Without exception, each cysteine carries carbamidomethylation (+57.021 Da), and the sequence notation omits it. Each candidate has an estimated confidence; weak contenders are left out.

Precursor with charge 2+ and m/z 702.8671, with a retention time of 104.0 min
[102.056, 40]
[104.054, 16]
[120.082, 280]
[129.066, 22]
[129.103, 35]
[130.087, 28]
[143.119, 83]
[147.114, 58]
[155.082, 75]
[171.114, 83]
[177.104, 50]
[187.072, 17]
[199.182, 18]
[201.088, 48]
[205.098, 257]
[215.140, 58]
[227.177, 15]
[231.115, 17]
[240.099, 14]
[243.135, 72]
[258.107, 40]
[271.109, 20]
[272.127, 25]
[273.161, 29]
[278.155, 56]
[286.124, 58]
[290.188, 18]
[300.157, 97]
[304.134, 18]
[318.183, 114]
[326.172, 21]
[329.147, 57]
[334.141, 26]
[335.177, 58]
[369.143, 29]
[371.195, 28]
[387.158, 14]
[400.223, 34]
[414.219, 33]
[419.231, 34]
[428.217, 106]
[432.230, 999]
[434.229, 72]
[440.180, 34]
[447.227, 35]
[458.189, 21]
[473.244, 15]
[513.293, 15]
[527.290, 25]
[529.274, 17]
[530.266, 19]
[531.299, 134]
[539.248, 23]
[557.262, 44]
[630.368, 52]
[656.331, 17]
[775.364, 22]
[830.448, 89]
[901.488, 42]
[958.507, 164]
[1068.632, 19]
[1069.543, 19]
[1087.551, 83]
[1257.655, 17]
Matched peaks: [(102.056, "imm(E)"), (104.054, "imm(M)"), (120.082, "imm(F)"), (129.066, "int(GA)"), (129.103, "y1-H2O"), (130.087, "y1-NH3"), (143.119, "int(GL-CO)"), (147.114, "y1"), (155.082, "int(PG)"), (171.114, "int(GL)"), (177.104, "a2"), (187.072, "int(EG)"), (201.088, "int(AE)"), (205.098, "b2"), (215.140, "int(LE-CO)"), (243.135, "int(LE)"), (272.127, "int(AEA)"), (278.155, "y2"), (286.124, "int(PGM)"), (290.188, "a3"), (300.157, "int(GLE)"), (318.183, "b3"), (329.147, "int(GAEA)"), (335.177, "y3"), (371.195, "int(LEGA)"), (414.219, "y4-H2O"), (419.231, "a4"), (432.230, "y4"), (447.227, "b4"), (531.299, "y5"), (630.368, "y6"), (775.364, "b8"), (830.448, "y8"), (901.488, "y9"), (958.507, "y10"), (1069.543, "y11-H2O"), (1087.551, "y11"), (1257.655, "y13")]
Rank 1: FGLEGAEAVVPGMK [secure, 99%]
Chemical formula: C63H101N15O19S | Mass error: +5.5 ppm | Intensity explained: 83% | Protein match: 2-oxoglutarate dehydrogenase, mitochondrial (KGD1, A0A1D8PJ26) | Position in protein: 261-274 | Organism: Candida albicans | Residues whose order the peaks leave open: E7-A8

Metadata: The biological source of the sample is Candida albicans. Recorded for this sample: material: isolated mitochondria; extract: FASP trypsin digest. Digested with trypsin. The fragmentation method was HCD, and the measurements were made on LTQ Orbitrap Elite.